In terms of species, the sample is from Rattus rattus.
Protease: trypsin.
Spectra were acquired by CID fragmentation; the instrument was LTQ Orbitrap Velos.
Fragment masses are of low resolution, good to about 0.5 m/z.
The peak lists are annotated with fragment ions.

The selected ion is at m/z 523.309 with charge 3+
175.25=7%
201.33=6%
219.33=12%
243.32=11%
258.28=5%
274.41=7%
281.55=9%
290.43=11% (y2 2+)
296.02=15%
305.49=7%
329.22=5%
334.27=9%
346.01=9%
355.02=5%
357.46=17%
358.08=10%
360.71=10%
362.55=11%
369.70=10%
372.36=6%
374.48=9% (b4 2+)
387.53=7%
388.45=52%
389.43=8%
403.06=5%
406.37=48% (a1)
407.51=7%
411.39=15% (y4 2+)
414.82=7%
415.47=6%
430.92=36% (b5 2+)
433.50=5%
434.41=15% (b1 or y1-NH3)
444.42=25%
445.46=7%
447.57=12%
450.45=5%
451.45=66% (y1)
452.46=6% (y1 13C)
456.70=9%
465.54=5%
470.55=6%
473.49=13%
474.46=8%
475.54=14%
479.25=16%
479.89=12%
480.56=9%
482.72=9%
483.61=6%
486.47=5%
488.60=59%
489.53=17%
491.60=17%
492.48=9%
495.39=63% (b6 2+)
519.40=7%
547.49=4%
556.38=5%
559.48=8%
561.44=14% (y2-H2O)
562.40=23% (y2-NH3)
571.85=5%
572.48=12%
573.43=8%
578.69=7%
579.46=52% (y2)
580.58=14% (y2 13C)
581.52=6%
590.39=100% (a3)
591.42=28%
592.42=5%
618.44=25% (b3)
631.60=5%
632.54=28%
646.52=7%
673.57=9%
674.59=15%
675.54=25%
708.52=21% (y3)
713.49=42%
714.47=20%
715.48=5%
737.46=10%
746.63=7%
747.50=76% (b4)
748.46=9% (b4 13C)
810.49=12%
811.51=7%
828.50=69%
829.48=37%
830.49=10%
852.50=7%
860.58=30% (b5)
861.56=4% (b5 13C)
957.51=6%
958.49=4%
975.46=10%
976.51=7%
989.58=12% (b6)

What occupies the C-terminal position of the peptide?
K = lysine.

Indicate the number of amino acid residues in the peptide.
Residue count: 8.

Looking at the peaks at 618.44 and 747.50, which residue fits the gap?
The gap equals 129.06 and corresponds to glutamate (E), which has a residue mass of 129.04.

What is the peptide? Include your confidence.
[iTRAQ8plex]-EALELEQK[iTRAQ8plex]
Posterior probability: 99%

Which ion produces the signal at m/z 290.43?
What appears at m/z 290.43 is y2 2+, namely the last 2 residues (QK), charge 2+.

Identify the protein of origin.
tRNA (carboxymethyluridine(34)-5-O)-methyltransferase (Alkbh8, A0ABK0LFY7, Rattus norvegicus), residues 420 to 427; it is shared, with other genes numbering 1.